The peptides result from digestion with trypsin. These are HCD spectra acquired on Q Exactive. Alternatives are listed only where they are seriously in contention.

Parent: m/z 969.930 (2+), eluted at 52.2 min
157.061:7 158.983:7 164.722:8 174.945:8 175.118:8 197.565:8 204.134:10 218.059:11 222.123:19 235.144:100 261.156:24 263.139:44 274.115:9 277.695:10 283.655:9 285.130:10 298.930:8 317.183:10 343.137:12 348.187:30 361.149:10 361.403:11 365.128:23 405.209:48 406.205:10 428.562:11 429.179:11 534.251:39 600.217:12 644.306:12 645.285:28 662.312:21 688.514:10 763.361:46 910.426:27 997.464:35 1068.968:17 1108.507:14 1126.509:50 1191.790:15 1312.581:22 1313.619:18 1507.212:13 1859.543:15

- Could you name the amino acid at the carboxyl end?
  K = lysine.

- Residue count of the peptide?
  18 amino acid residues.

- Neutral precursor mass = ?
  Result 1937.845 Da; calc: (m/z − 1.00728) × 2.

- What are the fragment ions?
  204.134 (y2) | 261.156 (y3) | 348.187 (y4) | 405.209 (y5) | 534.251 (y6) | 662.312 (y7) | 763.361 (y8) | 910.426 (y9) | 997.464 (y10) | 1126.509 (y11) | 263.139 (b2) | 644.306 (y7-H2O) | 645.285 (y7-NH3) | 235.144 (a2) | 218.059 (internal GC(cam)) | 365.128 (internal FGC(cam))

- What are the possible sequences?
  * YVFGC(cam)SVESFTQEGSGGK (firm)